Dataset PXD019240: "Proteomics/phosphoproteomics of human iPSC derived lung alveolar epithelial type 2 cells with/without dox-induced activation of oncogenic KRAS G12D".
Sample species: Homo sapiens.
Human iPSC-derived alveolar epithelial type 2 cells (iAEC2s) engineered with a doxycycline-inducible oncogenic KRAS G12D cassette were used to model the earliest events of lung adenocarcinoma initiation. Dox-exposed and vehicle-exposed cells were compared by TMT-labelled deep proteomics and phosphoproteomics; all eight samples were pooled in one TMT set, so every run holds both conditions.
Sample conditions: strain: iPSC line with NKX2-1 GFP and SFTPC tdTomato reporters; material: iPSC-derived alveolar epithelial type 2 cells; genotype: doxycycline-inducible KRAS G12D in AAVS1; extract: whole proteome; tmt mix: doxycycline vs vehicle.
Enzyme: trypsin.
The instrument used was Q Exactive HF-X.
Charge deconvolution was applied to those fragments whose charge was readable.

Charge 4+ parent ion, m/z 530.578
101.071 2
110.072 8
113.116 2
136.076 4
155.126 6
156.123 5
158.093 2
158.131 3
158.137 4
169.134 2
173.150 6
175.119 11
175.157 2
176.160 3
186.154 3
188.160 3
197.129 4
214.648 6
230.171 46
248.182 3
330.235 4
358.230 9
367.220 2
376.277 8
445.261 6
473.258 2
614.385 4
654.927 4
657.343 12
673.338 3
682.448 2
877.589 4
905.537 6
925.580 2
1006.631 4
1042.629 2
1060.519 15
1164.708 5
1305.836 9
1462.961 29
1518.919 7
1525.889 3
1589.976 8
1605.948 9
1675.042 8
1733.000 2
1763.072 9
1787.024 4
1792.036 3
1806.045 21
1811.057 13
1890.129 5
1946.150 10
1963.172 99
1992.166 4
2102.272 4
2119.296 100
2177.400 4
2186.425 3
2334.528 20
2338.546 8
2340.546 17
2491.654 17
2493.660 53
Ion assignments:
376.277: y1 +K[TMT6plex]
877.589: y4 +SGK[TMT6plex]
1006.631: y5 +E
682.448: y6++ +K[TMT6plex]
1462.961: y7 +V
1675.042: y9 +PD
358.230: b1 +[TMT6plex]-Q
445.261: b2 +S
657.343: b4 +PD
330.235: a1
2119.296: prec
101.071: immonium Q
230.171: intact tag
Proposed sequence: [TMT6plex]-QSPDVK[TMT6plex]ESGK[TMT6plex]K[TMT6plex]
Match probability: 0.90
Close rivals: none
Elemental formula: C82[13C]16H167N19[15N]4O27
Bond coverage: 7 of 10
Protein match: 1-phosphatidylinositol 4,5-bisphosphate phosphodiesterase eta-1 (PLCH1, Q4KWH8)
Location: 532-542
Species: Homo sapiens